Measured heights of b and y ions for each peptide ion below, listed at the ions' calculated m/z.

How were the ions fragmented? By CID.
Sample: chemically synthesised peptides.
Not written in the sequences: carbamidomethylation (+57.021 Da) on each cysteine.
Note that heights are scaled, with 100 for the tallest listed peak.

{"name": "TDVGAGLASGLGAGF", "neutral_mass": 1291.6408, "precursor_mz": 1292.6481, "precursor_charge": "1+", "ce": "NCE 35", "peak_list": [[464.250, 4, "y5"], [608.304, 21, "y7"], [614.314, 3, "b7"], [679.341, 22, "y8"], [685.352, 17, "b8"], [772.384, 8, "b9"], [792.425, 8, "y9"], [829.405, 12, "b10"], [849.446, 12, "y10"], [920.484, 5, "y11"], [942.489, 58, "b11"], [977.505, 28, "y12"], [999.511, 26, "b12"], [1070.548, 100, "b13"], [1076.573, 22, "y13"], [1127.569, 44, "b14"]]}

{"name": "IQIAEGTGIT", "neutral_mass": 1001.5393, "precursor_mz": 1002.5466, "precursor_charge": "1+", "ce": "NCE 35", "peak_list": [[555.314, 7, "b5"], [577.283, 8, "y6"], [612.335, 3, "b6"], [648.320, 7, "y7"], [713.383, 8, "b7"], [761.404, 7, "y8"], [770.404, 20, "b8"], [883.488, 100, "b9"]]}

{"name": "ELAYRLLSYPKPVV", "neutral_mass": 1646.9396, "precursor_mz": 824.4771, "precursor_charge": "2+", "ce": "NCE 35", "peak_list": [[314.207, 22, "y3"], [442.302, 4, "y4"], [539.355, 19, "y5"], [586.364, 2, "y10²⁺"], [633.336, 6, "b5"], [667.895, 3, "y11²⁺"], [702.419, 10, "y6"], [703.414, 7, "y12²⁺"], [716.403, 18, "b12²⁺"], [746.420, 5, "b6"], [759.956, 11, "y13²⁺"], [765.938, 5, "b13²⁺"], [789.451, 9, "y7"], [859.504, 29, "b7"], [902.535, 3, "y8"], [946.536, 23, "b8"], [1015.619, 3, "y9"], [1109.599, 100, "b9"], [1171.720, 1, "y10"], [1206.652, 4, "b10"], [1334.783, 86, "y11"], [1405.820, 1, "y12"]]}

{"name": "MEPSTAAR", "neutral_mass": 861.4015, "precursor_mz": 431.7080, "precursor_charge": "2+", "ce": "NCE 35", "peak_list": [[261.090, 58, "b2"], [301.666, 59, "y6²⁺"], [366.188, 1, "y7²⁺"], [505.273, 2, "y5"], [546.223, 3, "b5"], [602.326, 100, "y6"], [731.368, 2, "y7"]]}

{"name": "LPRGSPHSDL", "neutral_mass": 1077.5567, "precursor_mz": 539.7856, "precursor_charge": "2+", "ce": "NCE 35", "peak_list": [[211.144, 10, "b2"], [373.209, 6, "b7²⁺"], [416.725, 17, "b8²⁺"], [474.238, 100, "b9²⁺"], [483.244, 6, "y9²⁺"], [511.299, 8, "b5"], [568.273, 1, "y5"], [745.410, 4, "b7"], [832.442, 1, "b8"]]}

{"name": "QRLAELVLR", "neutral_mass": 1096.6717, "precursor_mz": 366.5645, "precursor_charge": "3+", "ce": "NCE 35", "peak_list": [[288.203, 76, "y2"], [299.669, 42, "b5²⁺"], [315.203, 2, "y5²⁺"], [356.211, 34, "b6²⁺"], [387.271, 100, "y3"], [398.251, 5, "b3"], [405.745, 19, "b7²⁺"], [407.263, 2, "y7²⁺"], [462.287, 3, "b8²⁺"], [469.288, 11, "b4"], [485.314, 2, "y8²⁺"], [500.355, 52, "y4"], [598.331, 34, "b5"], [629.398, 7, "y5"], [711.415, 15, "b6"]]}

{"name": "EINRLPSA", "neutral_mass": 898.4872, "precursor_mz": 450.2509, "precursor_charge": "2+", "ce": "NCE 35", "peak_list": [[177.087, 1, "y2"], [243.134, 6, "b2"], [274.140, 100, "y3"], [357.177, 3, "b3"], [362.211, 9, "b6²⁺"], [385.730, 2, "y7²⁺"], [387.224, 10, "y4"], [405.727, 25, "b7²⁺"], [513.278, 4, "b4"], [543.325, 4, "y5"], [626.362, 33, "b5"], [657.368, 19, "y6"], [810.447, 2, "b7"]]}